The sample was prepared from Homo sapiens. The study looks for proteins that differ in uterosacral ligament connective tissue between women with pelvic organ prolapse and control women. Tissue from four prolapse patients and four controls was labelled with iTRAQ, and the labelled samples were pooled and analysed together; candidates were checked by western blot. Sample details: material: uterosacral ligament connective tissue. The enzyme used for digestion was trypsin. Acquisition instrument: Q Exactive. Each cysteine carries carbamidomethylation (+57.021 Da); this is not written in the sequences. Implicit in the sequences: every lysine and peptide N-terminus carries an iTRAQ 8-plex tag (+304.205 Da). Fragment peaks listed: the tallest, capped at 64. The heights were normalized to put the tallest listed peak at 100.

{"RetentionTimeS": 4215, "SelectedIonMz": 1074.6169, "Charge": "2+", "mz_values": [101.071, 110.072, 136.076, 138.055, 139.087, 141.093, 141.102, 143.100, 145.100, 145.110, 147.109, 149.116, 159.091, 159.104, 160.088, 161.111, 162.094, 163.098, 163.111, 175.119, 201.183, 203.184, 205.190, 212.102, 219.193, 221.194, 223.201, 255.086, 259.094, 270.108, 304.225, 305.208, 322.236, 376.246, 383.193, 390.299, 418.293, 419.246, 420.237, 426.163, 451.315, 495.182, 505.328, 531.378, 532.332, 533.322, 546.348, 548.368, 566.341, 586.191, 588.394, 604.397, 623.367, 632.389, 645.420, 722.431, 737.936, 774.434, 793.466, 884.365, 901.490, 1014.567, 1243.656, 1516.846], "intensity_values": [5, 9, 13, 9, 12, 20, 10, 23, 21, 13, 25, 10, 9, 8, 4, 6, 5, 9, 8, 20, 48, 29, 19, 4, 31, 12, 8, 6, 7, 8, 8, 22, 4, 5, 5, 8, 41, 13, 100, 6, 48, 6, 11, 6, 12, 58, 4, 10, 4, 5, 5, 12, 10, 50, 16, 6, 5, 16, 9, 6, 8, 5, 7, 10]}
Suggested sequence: DIVPGDIVEIAVGDK
Assignment confidence: very strong, 99%
PTMs: only the fixed ones
Theoretical neutral mass: 2147.2299 Da
Precursor error: -5.0 ppm
Share of listed intensity explained: 39%
Bonds covered: 10 of 14
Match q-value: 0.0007
Taxon: Homo sapiens
Order taken from the database: P4-D6, V8-I10
Peak labels: y1 (451.315), y2 (566.341), y3 (623.367), y4 (722.431), y5 (793.466), y12 (1516.846), b1 (420.237), b2 (533.322), b3 (632.389), b6 (901.490), b7 (1014.567), a2 (505.328), a3 (604.397), internal PGD (270.108), internal PGDI (383.193), tag ion (305.208)